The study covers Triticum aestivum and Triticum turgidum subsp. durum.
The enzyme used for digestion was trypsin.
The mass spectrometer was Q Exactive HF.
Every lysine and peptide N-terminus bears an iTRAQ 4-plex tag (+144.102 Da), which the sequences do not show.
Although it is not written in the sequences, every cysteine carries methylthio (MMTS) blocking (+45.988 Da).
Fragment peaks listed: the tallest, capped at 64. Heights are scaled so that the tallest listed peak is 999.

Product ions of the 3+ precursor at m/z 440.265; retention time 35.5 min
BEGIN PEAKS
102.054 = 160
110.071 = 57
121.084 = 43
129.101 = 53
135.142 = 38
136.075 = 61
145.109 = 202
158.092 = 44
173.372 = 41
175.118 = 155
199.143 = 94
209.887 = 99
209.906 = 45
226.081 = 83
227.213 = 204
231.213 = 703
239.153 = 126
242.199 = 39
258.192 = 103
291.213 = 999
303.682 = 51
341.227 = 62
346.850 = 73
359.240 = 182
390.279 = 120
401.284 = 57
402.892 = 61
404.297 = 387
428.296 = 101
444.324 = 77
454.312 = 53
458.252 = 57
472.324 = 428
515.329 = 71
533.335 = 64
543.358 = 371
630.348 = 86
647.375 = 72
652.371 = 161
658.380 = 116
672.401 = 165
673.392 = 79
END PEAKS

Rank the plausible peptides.
LTLAENELK [0.99]

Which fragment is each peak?
imm(E) (102.054), tag ion (145.109), b1 (258.192), y1 (291.213), b2-H2O (341.227), b2 (359.240), y2 (404.297), a3 (444.324), b3-H2O (454.312), b3 (472.324), y3-H2O (515.329), y3 (533.335), b4 (543.358), y4-NH3 (630.348), y4 (647.375), b5 (672.401)

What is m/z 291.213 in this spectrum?
m/z: 291.213 | Ion: y1 | Description: the last residue (K), charge 1+

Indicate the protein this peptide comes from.
WPP domain-containing protein (TRITD_3Av1G233300, A0A9R0RUH5, Triticum turgidum), residues 417 to 425; number of other genes with the same peptide: 9.